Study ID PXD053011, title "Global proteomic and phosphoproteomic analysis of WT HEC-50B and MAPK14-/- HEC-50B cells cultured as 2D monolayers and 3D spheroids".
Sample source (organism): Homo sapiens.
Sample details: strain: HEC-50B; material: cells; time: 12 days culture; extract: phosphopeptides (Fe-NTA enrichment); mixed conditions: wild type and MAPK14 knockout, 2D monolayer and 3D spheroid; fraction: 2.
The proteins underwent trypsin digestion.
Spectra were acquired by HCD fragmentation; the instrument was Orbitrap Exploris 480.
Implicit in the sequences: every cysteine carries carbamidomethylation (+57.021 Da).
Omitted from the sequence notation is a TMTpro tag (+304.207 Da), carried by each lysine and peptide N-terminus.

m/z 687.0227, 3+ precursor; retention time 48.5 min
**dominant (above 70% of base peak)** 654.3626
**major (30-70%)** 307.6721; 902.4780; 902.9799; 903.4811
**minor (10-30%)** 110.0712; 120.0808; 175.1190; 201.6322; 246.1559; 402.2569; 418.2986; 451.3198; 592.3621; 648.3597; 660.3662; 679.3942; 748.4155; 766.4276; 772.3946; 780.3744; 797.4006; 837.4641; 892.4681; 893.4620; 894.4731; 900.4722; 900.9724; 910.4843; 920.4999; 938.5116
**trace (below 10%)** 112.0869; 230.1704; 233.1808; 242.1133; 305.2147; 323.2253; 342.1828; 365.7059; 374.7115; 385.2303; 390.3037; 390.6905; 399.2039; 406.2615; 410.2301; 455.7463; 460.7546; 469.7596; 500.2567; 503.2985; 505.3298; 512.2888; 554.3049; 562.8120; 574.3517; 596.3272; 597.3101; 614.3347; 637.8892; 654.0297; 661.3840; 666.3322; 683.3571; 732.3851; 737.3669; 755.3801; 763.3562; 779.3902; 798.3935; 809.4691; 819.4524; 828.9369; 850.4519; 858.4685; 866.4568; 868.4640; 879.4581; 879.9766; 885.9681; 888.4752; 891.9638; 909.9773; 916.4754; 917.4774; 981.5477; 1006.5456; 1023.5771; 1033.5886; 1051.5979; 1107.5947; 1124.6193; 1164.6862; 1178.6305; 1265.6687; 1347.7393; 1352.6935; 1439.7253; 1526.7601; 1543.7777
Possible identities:
1. LSSSSATLLNS[Phospho]PDRAR [99%]
Monoisotopic mass: 2058.0431 Da
Error: +1.5 ppm
Share of listed intensity explained: 51%
Bond coverage: 13 of 15
Matched peaks:
mz,ion
654.3626,prec-H3PO4+++
307.6721,y5++
938.5116,b7+
201.6322,y3++
920.4999,b7-H2O+
175.1190,y1+
837.4641,b6+
766.4276,b5+
402.2569,y3+
797.4006,y7-H3PO4+
418.2986,b1+
910.4843,y8-H3PO4+
748.4155,b5-H2O+
679.3942,b4+
772.3946,y15-H3PO4++
246.1559,y2+
592.3621,b3+
597.3101,y5-NH3+
1051.5979,b8+
683.3571,y6-H3PO4+
505.3298,b2+
455.7463,y8-H3PO4++
399.2039,y7-H3PO4++
342.1828,y6-H3PO4++
305.2147,whole tag
661.3840,b4-H2O+
1023.5771,y9-H3PO4+
614.3347,y5+
1033.5886,b8-H2O+
385.2303,y3-NH3+
112.0869,imm. R-NH3
562.8120,y10-H3PO4++
1124.6193,y10-H3PO4+
819.4524,b6-H2O+
512.2888,y9-H3PO4++
596.3272,y5-H2O+
574.3517,b3-H2O+
390.3037,a1+
1164.6862,b9+
809.4691,a6+
500.2567,y4-NH3+
1543.7777,y15-H3PO4+
858.4685,b14-H3PO4++
1347.7393,b11-H3PO4+